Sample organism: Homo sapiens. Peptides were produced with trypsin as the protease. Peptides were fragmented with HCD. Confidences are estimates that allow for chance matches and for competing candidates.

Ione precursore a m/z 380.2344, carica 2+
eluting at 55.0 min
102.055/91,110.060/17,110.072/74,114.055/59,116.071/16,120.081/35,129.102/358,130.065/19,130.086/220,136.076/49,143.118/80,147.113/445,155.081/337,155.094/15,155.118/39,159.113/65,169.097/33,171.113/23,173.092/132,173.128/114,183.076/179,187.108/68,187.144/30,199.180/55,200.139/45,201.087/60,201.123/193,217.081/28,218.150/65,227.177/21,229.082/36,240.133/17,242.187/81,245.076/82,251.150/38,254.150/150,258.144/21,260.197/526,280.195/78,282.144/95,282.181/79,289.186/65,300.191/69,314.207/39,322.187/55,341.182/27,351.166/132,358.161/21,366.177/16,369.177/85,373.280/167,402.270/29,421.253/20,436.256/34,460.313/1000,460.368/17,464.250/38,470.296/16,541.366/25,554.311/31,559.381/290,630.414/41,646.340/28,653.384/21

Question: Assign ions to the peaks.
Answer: 147.113 (y1 +K); 260.197 (y2 +L); 373.280 (y3 +I); 460.313 (y4 +S); 559.381 (y5 +V); 280.195 (y5²⁺); 630.414 (y6 +A); 201.087 (b2 +EA); 129.102 (y1-H2O); 130.086 (y1-NH3); 242.187 (y2-H2O); 541.366 (y5-H2O); 183.076 (b2-H2O); 282.144 (b3-H2O); 369.177 (b4-H2O); 102.055 (a1); 173.092 (a2); 143.118 (int AV-CO); 159.113 (int VS-CO); 169.097 (int VS-H2O); 171.113 (int AV); 173.128 (int SI-CO); 187.108 (int VS); 199.180 (int IL-CO); 201.123 (int SI); 227.177 (int IL); 240.133 (int AVS-H2O); 258.144 (int AVS); 282.181 (int VSI-H2O); 300.191 (int VSI); 314.207 (int SIL)

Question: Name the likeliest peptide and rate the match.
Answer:
* EAVSILK - 0.99

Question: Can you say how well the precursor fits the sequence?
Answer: Theory gives m/z 380.2342; the error is then +0.6 ppm.

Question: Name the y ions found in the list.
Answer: y1, y2, y3, y4, y5 and y6.

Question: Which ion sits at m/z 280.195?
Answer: The ion at m/z 280.195 is y5²⁺, corresponding to the last 5 residues (VSILK), charge 2+.

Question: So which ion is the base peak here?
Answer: The annotation at m/z 460.313 is y4, which stands for the last 4 residues (SILK), charge 1+.